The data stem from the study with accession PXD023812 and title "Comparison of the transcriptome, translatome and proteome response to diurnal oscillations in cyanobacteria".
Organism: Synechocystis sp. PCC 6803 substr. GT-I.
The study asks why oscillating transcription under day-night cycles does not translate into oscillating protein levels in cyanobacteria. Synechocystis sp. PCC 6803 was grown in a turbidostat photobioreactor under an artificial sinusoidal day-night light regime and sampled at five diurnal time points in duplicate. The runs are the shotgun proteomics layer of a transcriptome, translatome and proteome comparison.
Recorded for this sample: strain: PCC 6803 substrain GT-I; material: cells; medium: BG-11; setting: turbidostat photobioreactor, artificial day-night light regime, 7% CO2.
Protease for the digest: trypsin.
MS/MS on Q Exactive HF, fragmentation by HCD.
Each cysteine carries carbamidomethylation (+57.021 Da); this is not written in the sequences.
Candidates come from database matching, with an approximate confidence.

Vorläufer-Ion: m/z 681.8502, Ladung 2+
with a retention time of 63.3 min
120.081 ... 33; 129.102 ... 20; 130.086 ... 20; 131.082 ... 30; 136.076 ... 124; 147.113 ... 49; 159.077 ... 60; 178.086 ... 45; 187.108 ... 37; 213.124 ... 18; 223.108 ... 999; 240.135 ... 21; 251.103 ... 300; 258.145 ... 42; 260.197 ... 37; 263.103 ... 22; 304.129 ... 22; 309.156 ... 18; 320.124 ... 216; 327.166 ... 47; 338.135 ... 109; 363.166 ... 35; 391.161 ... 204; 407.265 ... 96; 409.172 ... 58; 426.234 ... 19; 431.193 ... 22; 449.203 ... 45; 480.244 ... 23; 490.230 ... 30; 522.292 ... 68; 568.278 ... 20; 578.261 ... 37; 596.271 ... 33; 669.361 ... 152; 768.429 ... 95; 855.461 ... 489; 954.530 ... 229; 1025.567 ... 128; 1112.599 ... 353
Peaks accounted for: imm. F 120.081, y1-H2O 129.102, y1-NH3 130.086, internal-SA-CO 131.082, imm. Y 136.076, y1 147.113, internal-SA 159.077, internal-VS 187.108, a2 223.108, internal-SAV-H2O 240.135, b2 251.103, internal-SAV 258.145, y2 260.197, internal-FD 263.103, b3-H2O 320.124, b3 338.135, b4-H2O 391.161, y3 407.265, b4 409.172, internal-SVFD 449.203, b5-H2O 490.230, y4 522.292, y5 669.361, y6 768.429, y7 855.461, y8 954.530, y9 1025.567, y10 1112.599
Leading candidate: SYSAVSVFDFLK 0.99
Molecular formula: C65H95N13O19
Source protein: Histidinol dehydrogenase (hisD, P73058)
Residues: 381-392
Residues whose order the peaks leave open: S1-Y2